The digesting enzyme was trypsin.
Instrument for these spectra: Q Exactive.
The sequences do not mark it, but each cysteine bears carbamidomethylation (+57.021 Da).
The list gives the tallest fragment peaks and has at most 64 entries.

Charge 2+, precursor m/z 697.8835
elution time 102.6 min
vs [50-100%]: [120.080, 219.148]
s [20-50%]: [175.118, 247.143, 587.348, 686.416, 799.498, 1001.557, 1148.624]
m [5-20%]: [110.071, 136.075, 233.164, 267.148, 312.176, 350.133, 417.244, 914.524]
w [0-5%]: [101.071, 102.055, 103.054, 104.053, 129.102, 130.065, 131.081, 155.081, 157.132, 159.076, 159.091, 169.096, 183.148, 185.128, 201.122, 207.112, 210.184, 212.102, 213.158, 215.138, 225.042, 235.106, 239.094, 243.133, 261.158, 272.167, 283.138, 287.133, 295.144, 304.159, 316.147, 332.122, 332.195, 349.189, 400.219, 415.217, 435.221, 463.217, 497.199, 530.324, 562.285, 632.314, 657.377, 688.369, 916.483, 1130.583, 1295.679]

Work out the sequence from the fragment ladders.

The precursor appears at m/z 697.8835 with charge 2+; its neutral mass is 1393.752 Da.

Stepping through the y ions from the C-terminus, beginning from water plus a proton (19.018):
y1 175.118: +156.100 = R
y2 304.159: +129.041 = E
y3 417.244: +113.085 = L/I
y4 530.324: +113.080 = L/I
y5 587.348: +57.024 = G
y6 686.416: +99.068 = V
y7 799.498: +113.082 = L/I
y8 914.524: +115.026 = D
y9 1001.557: +87.033 = S
y10 1148.624: +147.067 = F
Last y ion to MH+: 246.14 = possibly F + V (order not shown)

These steps get as far as {246.14}FSDLVGLLER, leaving the gaps open. L = Leu or Ile.

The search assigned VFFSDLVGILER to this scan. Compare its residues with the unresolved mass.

Gap 246.14 -> VF (246.137)
Its calculated mass is 1393.761 Da, and the precursor gives 1393.752.

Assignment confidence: very strong
Annotated peaks: 102.055 -> immonium E, 120.080 -> immonium F, 175.118 -> y1, 207.112 -> internal-FS-CO, 213.158 -> internal-LV, 215.138 -> internal-LE-CO, 219.148 -> a2, 235.106 -> internal-FS, 243.133 -> internal-LE, 247.143 -> b2, 267.148 -> internal-FF-CO, 287.133 -> y2-NH3, 295.144 -> internal-FF, 304.159 -> y2, 316.147 -> internal-SDL, 332.122 -> internal-FSD-H2O, 350.133 -> internal-FSD, 400.219 -> y3-NH3, 415.217 -> internal-SDLV, 417.244 -> y3, 463.217 -> internal-FSDL, 497.199 -> internal-FFSD, 530.324 -> y4, 587.348 -> y5, 686.416 -> y6, 799.498 -> y7, 914.524 -> y8, 1001.557 -> y9, 1148.624 -> y10